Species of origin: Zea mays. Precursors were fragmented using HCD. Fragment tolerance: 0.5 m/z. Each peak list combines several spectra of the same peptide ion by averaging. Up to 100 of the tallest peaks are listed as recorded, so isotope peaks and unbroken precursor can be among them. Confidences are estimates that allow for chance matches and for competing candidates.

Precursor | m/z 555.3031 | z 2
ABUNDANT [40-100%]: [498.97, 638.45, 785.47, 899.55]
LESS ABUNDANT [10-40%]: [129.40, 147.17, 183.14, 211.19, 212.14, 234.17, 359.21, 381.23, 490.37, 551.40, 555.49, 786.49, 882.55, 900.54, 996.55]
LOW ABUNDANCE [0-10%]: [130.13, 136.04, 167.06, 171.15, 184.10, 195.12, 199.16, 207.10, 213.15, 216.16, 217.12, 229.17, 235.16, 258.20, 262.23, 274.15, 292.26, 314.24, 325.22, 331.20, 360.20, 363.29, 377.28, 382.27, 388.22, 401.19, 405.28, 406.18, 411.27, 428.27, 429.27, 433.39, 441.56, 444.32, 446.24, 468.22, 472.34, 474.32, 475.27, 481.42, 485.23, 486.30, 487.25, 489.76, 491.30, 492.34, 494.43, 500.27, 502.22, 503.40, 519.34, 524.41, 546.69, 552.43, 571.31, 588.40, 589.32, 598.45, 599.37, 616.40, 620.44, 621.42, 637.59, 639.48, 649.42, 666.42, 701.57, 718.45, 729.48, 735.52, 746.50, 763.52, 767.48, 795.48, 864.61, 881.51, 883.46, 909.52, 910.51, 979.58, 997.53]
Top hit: LPNFSGIFSK
Estimated confidence: very high
Alternatives: nothing close
PTMs: none
Calculated monoisotopic mass: 1108.5917 Da
Fragment annotation: y(9)++ (498.97); y(8)+ (899.55); y(7)+ (785.47); y(6)+ (638.45); y(3)+ (381.23); y(2)+ (234.17); y(5)+ (551.40); y(9)+ (996.55); y(8)+ 13C (900.54); a(2)+ (183.14); y(7)+ 13C (786.49); y(1)+ (147.17); b(2)+ (211.19); y(8)-NH3+ (882.55); y(6)+ 13C (639.48); y(9)+ 13C (997.53); b(6)+ (616.40); y(1)-NH3+ (130.13); y(2)-H2O+ (216.16); a(6)+ (588.40); y(5)+ 13C (552.43); a(4)+ (444.32); b(6)-NH3+ (599.37); y(4)+ (494.43); y(8)-H2O+ (881.51); y(3)-H2O+ (363.29); b(3)+ (325.22); y(3)+ 13C (382.27); y(8)-NH3+ 13C (883.46); y(6)-H2O+ (620.44); y(7)-H2O+ (767.48); y(9)-NH3+ (979.58); b(7)+ (729.48); b(4)+ (472.34); b(6)-H2O+ (598.45)